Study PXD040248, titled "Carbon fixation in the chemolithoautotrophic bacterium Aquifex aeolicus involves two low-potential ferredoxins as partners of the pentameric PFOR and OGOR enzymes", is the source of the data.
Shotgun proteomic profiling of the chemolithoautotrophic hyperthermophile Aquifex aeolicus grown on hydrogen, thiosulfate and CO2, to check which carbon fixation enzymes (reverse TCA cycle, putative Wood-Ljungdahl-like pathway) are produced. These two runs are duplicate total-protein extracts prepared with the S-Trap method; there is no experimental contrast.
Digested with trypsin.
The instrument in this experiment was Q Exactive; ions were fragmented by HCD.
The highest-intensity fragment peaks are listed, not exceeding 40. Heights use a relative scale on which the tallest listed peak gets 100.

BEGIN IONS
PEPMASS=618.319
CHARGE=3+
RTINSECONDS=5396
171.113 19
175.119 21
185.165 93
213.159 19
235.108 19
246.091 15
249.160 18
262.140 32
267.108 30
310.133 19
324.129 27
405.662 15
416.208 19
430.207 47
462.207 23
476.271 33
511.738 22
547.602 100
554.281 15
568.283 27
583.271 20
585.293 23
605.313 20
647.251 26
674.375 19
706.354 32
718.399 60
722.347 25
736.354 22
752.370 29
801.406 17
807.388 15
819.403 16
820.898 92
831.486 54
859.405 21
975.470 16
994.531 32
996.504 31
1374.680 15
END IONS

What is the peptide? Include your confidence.
1. VIHENEHYIIETLDK (confidence 0.99)

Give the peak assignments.
y13+++ = 547.602, a2 = 185.165, y13++ = 820.898, y6 = 718.399, y7 = 831.486, b7++ = 430.207, y4 = 476.271, y2 = 262.140, internal HE = 267.108, y12++ = 752.370, b9++ = 568.283, b6 = 722.347, y14+++ = 585.293, b8++ = 511.738, b7 = 859.405, y5 = 605.313, b2 = 213.159, y11 = 1374.680